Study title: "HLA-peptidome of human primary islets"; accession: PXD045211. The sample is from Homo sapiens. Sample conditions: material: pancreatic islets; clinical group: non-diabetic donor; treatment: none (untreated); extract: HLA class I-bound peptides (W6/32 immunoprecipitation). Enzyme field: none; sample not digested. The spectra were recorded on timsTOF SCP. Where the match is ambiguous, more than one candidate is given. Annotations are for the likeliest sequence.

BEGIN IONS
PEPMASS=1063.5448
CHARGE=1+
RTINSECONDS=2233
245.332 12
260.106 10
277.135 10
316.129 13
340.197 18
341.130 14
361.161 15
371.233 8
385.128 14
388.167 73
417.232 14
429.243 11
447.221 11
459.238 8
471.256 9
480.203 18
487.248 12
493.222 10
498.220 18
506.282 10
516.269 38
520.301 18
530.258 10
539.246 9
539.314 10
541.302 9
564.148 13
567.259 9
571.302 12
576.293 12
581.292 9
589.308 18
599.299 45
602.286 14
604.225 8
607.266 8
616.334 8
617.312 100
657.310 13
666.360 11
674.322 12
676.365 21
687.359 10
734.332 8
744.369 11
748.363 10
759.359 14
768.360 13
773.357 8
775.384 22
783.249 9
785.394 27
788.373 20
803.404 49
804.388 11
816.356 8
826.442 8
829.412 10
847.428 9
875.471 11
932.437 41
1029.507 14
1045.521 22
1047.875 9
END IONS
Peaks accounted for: 447.221 is y3; 676.365 is y5; 875.471 is y7; 260.106 is b3; 388.167 is b4; 516.269 is b5; 617.312 is b6; 803.404 is b7; 932.437 is b8; 530.258 is y4-18; 599.299 is b6-18; 785.394 is b7-18; 589.308 is a6; 1045.521 is precursor-18; 316.129 is internal WE; 429.243 is internal AQKT; 459.238 is internal MAQK
Best hit: GMAQKTWEL [99%]
Elemental formula: C47H74N12O14S | Precursor mass error: +19.5 ppm | Intensity explained: 48% | Bonds covered: 7 of 8 | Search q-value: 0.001 | Protein: COP9 signalosome complex subunit 5 (COPS5, Q92905)